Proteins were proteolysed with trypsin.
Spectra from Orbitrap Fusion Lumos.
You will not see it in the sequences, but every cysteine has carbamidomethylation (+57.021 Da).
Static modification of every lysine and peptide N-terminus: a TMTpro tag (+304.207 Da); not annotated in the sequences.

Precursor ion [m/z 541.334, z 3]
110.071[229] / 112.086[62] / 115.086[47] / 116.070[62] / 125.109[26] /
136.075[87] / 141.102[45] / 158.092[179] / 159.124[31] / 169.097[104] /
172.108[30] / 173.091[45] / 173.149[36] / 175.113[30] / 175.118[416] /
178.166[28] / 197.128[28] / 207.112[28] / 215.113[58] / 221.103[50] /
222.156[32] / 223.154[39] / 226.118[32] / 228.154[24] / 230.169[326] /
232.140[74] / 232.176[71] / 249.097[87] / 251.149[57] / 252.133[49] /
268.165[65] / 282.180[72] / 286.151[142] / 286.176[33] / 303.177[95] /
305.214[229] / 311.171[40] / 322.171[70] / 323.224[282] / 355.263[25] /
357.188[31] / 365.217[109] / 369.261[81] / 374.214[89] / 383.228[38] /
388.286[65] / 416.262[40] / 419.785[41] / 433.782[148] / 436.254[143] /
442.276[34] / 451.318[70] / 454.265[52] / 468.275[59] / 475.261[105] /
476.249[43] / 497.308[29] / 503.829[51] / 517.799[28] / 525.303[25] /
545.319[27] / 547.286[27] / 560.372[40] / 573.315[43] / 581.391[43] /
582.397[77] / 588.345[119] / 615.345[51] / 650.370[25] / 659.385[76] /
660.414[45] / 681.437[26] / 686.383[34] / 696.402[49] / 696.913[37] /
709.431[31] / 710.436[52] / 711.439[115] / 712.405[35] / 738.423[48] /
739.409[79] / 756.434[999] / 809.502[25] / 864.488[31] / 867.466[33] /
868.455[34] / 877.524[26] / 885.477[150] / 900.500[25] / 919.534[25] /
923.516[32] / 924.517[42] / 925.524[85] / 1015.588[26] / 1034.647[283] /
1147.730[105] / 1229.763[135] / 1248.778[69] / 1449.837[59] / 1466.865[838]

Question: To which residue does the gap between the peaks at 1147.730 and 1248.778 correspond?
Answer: A difference of 101.048 is observed; it matches threonine (T), residue mass 101.048.

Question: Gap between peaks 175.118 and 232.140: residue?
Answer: The peaks are 57.022 apart, matching glycine (G) with residue mass 57.021.

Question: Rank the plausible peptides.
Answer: KEPALTAAGR
Probability correct: 0.99
Competing matches: none

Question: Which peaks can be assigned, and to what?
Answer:
m/z 175.118: y1
m/z 232.140: y2
m/z 303.177: y3
m/z 374.214: y4
m/z 475.261: y5
m/z 588.345: y6
m/z 659.385: y7
m/z 756.434: y8
m/z 885.477: y9
m/z 369.261: b1^2
m/z 433.782: b2^2
m/z 1034.647: b4
m/z 1147.730: b5
m/z 1248.778: b6
m/z 660.414: b7^2
m/z 158.092: y1-NH3
m/z 215.113: y2-NH3
m/z 286.151: y3-NH3
m/z 357.188: y4-NH3
m/z 738.423: y8-H2O
m/z 739.409: y8-NH3
m/z 867.466: y9-H2O
m/z 868.455: y9-NH3
m/z 268.165: internal ALT-H2O
m/z 282.180: internal PAL
m/z 286.176: internal ALT
m/z 383.228: internal PALT
m/z 454.265: internal PALTA
m/z 525.303: internal PALTAA
m/z 112.086: imm R-NH3
m/z 305.214: intact tag

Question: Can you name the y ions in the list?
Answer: y1, y2, y3, y4, y5, y6, y7, y8 and y9.

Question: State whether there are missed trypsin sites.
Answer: Missed sites: 1, after K1.

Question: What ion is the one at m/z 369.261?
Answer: At m/z 369.261 the ion is b1^2, which denotes the first residue (K), charge 2+.